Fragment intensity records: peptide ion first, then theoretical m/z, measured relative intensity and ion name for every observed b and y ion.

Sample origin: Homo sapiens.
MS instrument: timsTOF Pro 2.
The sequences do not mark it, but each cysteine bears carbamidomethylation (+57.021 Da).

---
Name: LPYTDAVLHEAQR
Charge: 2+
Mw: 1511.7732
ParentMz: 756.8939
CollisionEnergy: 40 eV
mz_values: [1399.696,1338.669,1302.644,1139.580,1139.573,1038.533,1010.531,923.506,873.472,852.469,760.388,753.400,661.319,640.316,590.282,475.255,374.207]
intensity_values: [66.9,57.4,79.4,76.5,41.9,77.9,44.1,72.1,64.0,100.0,6.6,92.6,83.8,90.4,58.1,64.7,68.4]
annotation: ["y12","b12","y11","y10","b10","y9","b9","y8","b8","y7","b7","y6","b6","y5","b5","b4","b3"]

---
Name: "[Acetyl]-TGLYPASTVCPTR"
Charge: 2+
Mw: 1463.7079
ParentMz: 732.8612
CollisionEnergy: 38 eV
mz_values: [1321.657,733.366,732.356,632.318,477.234]
intensity_values: [29.2,68.2,62.4,100.0,63.0]
annotation: ["y12","y6","b7","y5","b4"]

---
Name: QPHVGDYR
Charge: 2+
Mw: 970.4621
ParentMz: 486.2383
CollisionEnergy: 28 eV
mz_values: [843.411,746.358,634.294,609.299,510.231,453.209,363.178,338.182]
intensity_values: [36.5,60.3,29.2,34.0,50.9,23.8,28.3,100.0]
annotation: ["y7","y6","b6","y5","y4","y3","b3","y2"]

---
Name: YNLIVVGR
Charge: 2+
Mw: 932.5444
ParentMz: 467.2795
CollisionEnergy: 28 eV
mz_values: [770.488,656.445,543.361,504.282,430.277,391.198,331.209,278.114,232.140]
intensity_values: [21.2,40.2,54.9,28.3,100.0,84.2,25.8,42.9,17.1]
annotation: ["y7","y6","y5","b4","y4","b3","y3","b2","y2"]